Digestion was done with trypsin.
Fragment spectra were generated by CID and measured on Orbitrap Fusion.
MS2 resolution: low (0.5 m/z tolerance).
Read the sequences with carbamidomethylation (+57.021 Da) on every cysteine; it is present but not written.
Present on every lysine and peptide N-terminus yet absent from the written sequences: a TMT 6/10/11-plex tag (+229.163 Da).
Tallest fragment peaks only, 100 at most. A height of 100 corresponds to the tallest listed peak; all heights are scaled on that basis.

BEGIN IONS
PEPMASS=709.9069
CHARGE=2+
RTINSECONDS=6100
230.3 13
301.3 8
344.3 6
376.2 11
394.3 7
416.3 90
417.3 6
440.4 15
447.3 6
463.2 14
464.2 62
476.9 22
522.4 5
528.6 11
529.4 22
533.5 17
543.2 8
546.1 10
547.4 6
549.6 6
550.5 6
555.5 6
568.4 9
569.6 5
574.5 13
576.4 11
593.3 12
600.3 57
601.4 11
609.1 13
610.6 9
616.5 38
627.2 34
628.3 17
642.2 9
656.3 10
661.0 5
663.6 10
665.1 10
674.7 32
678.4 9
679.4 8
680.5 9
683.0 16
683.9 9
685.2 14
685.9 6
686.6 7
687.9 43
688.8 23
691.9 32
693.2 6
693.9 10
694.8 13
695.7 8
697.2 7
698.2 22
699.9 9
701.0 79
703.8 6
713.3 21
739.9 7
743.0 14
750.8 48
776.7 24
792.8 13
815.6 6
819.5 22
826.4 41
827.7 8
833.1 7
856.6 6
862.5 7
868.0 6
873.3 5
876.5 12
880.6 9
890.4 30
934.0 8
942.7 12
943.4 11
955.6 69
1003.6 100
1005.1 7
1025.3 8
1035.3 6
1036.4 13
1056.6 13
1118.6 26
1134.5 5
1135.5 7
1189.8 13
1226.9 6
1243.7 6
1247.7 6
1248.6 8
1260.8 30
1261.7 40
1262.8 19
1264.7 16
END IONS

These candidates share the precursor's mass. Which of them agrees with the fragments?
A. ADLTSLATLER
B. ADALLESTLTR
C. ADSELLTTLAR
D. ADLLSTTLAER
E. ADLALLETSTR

Choice E (ADLALLETSTR). Match counts for b and y ions: 7 for A, 7 for B, 6 for C, 7 for D and 14 for E.

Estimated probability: 99%
Labelled peaks: y4 (464.2) | y5 (593.3) | y7 (819.5) | y8 (890.4) | y9 (1003.6) | y10 (1118.6) | b1 (301.3) | b2 (416.3) | b3 (529.4) | b4 (600.3) | b5 (713.3) | b6 (826.4) | b7 (955.6) | b8 (1056.6) | y4-NH3 (447.3) | precursor-H2O 2+ (701.0) | b2 isotope (417.3) | b4 isotope (601.4)